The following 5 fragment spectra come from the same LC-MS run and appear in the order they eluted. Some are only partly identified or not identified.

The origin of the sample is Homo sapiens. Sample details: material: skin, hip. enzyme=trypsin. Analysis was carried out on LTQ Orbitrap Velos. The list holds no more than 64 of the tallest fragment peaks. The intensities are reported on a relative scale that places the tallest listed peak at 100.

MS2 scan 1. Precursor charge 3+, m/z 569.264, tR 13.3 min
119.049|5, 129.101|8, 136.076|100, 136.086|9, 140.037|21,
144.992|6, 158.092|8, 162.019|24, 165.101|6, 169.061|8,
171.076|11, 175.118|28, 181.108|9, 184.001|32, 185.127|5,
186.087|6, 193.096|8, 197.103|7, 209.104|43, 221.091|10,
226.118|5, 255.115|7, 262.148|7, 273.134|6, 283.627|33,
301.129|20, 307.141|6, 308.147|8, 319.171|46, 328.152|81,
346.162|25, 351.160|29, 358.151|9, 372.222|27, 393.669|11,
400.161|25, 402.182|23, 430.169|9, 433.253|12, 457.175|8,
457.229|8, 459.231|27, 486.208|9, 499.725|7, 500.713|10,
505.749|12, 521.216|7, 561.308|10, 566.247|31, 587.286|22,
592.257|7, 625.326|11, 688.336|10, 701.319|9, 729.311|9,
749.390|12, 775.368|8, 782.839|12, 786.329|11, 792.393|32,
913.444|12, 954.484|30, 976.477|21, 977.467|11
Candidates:
#1 HAHYGYGQSTQ(+0.98)RGSR	good, 90%
Modified residues: deamidation on Q11; Calculated mass: 1704.7717 Da; Taxon: Homo sapiens; Precursor neutral mass: 1704.770 Da
Marked peaks:
136.076: imm. Y
328.152: b3-H2O
319.171: y3
209.104: b2
283.627: b5^2
792.393: y7
566.247: b5
175.118: y1
346.162: b3
587.286: y5-NH3
301.129: HY internal
977.467: y9
393.669: b7^2
786.329: b7
688.336: y6-NH3
221.091: YG internal
181.108: a2
358.151: HYG internal
729.311: b6
158.092: y1-NH3
193.096: YG-CO internal
775.368: y7-NH3
255.115: b4^2
521.216: HYGY internal
262.148: y2
273.134: HY-CO internal
186.087: GQ internal

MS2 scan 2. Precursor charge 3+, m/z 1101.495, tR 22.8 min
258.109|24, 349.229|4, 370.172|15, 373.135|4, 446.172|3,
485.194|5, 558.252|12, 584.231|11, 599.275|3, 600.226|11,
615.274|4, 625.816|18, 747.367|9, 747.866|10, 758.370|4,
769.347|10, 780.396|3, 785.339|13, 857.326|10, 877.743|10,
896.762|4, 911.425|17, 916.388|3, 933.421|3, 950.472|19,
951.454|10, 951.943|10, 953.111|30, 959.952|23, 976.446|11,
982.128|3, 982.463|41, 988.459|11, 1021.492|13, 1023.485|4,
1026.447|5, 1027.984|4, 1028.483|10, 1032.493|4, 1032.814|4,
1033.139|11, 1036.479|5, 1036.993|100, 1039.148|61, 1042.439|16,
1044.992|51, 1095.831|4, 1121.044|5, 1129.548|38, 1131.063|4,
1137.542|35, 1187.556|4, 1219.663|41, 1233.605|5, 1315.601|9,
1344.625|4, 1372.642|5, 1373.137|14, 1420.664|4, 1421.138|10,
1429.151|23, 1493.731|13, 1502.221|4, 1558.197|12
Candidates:
#1 GM(+15.99)PGSP(+15.99)GGP(+15.99)GSDGKPGPP(+15.99)GSQGESGRP(+15.99)GPP(+15.99)GPSGPR	speculative, 20%
#2 GMP(+15.99)GSP(+15.99)GGP(+15.99)GSDGKPGPP(+15.99)GSQGESGRP(+15.99)GP(+15.99)PGPSGPR	speculative, 15%
Localization is not certain.
Precursor neutral mass: 3301.463 Da
Marked peaks for the leading candidate:
1036.993: y22^2
1129.548: y24^2
258.109: GSP(+15.99) internal
959.952: y20^2
1429.151: y31^2
950.472: y10
625.816: y13^2
911.425: y19^2
1373.137: y30^2 iso1
558.252: P(+15.99)GSDGK internal
988.459: y21^2
1028.483: y22-NH3^2
951.454: y20-NH3^2
1315.601: y28^2
1121.044: y24-NH3^2
1233.605: y13-NH3
1372.642: y30^2
1027.984: y22-H2O^2
1420.664: y31-NH3^2
1095.831: parent-NH3^3
373.135: P(+15.99)GSD internal
780.396: y8
446.172: b5

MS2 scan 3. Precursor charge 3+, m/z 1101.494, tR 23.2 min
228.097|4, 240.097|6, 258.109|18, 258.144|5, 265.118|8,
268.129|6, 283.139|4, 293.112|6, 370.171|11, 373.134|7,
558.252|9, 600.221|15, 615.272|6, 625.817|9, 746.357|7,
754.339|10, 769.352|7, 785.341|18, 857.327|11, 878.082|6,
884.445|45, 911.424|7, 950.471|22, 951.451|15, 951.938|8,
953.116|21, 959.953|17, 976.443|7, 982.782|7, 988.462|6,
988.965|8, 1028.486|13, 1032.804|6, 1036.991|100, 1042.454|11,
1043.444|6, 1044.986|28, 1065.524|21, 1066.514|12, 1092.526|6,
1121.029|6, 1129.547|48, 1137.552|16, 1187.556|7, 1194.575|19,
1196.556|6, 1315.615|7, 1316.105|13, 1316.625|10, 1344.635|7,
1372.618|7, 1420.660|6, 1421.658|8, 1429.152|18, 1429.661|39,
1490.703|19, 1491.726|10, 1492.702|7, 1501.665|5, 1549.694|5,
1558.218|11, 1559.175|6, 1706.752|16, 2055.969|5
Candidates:
#1 GMP(+15.99)GSP(+15.99)GGP(+15.99)GSDGKPGPP(+15.99)GSQGESGRP(+15.99)GPP(+15.99)GPSGPR	speculative, 30%
#2 GM(+15.99)PGSP(+15.99)GGP(+15.99)GSDGKPGPP(+15.99)GSQGESGRP(+15.99)GPP(+15.99)GPSGPR	speculative, 5%
Localization is not certain.
Precursor neutral mass: 3301.460 Da
Marked peaks for the leading candidate:
1036.991: y22^2
1129.547: y24^2
1429.661: y31^2 iso1
950.471: y10
1429.152: y31^2
258.109: P(+15.99)GS internal
959.953: y20^2
951.451: y20-NH3^2
1316.105: y28^2 iso1
1028.486: y22-NH3^2
625.817: y13^2
558.252: P(+15.99)GSDGK internal
988.965: y21^2 iso1
1372.618: y30^2
1315.615: y28^2
373.134: P(+15.99)GSD internal
911.424: y19^2
240.097: P(+15.99)GS-H2O internal
1092.526: y23-NH3^2
268.129: GPP(+15.99) internal
1121.029: y24-NH3^2
988.462: y21^2
1420.660: y31-NH3^2
2055.969: y22-NH3
228.097: P(+15.99)GG internal

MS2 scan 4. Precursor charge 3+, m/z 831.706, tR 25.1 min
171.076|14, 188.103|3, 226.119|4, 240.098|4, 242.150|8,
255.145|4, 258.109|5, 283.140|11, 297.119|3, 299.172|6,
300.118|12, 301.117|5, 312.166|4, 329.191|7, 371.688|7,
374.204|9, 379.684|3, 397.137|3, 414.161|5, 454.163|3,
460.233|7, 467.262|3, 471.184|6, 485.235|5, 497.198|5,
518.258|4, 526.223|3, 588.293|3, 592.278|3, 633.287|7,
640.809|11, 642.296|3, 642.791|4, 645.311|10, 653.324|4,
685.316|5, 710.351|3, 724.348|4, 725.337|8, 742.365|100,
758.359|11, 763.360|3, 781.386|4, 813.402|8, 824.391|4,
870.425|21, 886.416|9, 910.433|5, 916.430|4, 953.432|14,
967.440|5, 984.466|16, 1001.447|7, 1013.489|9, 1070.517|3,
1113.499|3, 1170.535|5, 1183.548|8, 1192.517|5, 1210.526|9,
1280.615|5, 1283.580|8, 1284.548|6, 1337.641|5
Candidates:
#1 GDAGPAGP(+15.99)KGEP(+15.99)GSP(+15.99)GENGAPGQMGPR	tentative, 45%
#2 GDAGP(+15.99)AGPKGEP(+15.99)GSP(+15.99)GENGAPGQMGPR	speculative, 25%
Localization is not certain.
Precursor neutral mass: 2492.096 Da
Marked peaks for the leading candidate:
742.365: y7
870.425: y9
984.466: y10
953.432: b11
171.076: GP(+15.99) internal
300.118: GEP(+15.99) internal
283.140: PGQ internal
645.311: y6
1210.526: b14
242.150: P(+15.99)K internal
813.402: y8
1283.580: y13
725.337: y7-NH3
371.688: y7^2
460.233: y4
329.191: y3
633.287: y13-H2O^2
299.172: GP(+15.99)K internal
471.184: P(+15.99)GENG internal
414.161: P(+15.99)GEN internal
1192.517: b14-H2O
301.117: b4
258.109: P(+15.99)GS internal
967.440: y10-NH3
1170.535: y12
255.145: y2-NH3
312.166: y3-NH3
226.119: AGP internal
824.391: b10
240.098: P(+15.99)GS-H2O internal
467.262: PAGP(+15.99)K internal
642.296: y13^2
588.293: y5
526.223: b7
1113.499: y11

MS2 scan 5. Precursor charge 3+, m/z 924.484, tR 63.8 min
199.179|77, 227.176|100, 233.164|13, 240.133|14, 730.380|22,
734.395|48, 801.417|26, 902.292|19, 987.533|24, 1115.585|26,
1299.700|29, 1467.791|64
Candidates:
#1 LLLFSDGNSQGATPAAIEK(+57.02)AVQEAQR	tentative, 40%
Precursor neutral mass: 2770.430 Da
Marked peaks:
227.176: b2
199.179: a2
1467.791: y13
734.395: y13^2
1299.700: y11
1115.585: y9
801.417: y7
730.380: y6
240.133: PAA internal